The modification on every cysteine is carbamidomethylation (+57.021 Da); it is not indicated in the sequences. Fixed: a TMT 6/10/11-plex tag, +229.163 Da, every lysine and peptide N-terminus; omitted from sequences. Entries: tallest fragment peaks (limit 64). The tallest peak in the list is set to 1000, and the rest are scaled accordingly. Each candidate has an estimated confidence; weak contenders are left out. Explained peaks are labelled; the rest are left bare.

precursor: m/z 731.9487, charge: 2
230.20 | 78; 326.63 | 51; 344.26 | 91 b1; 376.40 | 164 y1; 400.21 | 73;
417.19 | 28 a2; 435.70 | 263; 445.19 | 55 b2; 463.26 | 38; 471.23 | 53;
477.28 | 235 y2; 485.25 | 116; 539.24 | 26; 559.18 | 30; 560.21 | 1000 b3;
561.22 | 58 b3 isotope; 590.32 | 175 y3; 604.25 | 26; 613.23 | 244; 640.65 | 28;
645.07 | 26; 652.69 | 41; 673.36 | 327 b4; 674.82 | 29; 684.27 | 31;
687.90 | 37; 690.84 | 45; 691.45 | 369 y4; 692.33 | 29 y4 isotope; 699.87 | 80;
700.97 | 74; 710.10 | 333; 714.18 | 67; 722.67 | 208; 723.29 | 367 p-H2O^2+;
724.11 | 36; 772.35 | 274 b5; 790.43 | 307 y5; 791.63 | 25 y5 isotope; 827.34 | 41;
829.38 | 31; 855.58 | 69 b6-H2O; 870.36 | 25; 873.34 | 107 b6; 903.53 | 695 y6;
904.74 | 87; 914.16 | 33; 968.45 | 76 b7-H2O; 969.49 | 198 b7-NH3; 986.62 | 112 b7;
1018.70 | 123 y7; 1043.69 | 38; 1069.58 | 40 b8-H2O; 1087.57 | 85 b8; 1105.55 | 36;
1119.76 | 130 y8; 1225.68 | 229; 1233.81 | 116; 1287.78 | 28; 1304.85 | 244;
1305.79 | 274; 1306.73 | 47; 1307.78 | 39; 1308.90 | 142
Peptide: NTDIVTLTK (very high, 99%)
Mods: only the fixed ones
Calculated monoisotopic mass: 1461.8808 Da
Precursor mass error: +1.4 ppm
Cleavages seen: 8 of 8
Protein: Thioredoxin domain-containing protein (PAPYR_6745, A0ABQ8UJ37)
Stretches of unproven order: none

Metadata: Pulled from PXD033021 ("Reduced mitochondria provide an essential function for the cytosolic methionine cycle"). Organism(s): Paratrimastix pyriformis. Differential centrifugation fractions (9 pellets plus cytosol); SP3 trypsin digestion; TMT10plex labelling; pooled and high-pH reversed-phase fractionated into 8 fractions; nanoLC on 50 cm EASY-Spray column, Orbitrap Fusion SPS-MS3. Recorded for this sample: material: cells; tmt channels: differential centrifugation subcellular fractions (LOPIT). Proteolytic enzyme: trypsin. Instrument: Orbitrap Fusion (fragmentation by CID). Fragment m/z values are accurate only to about 0.5.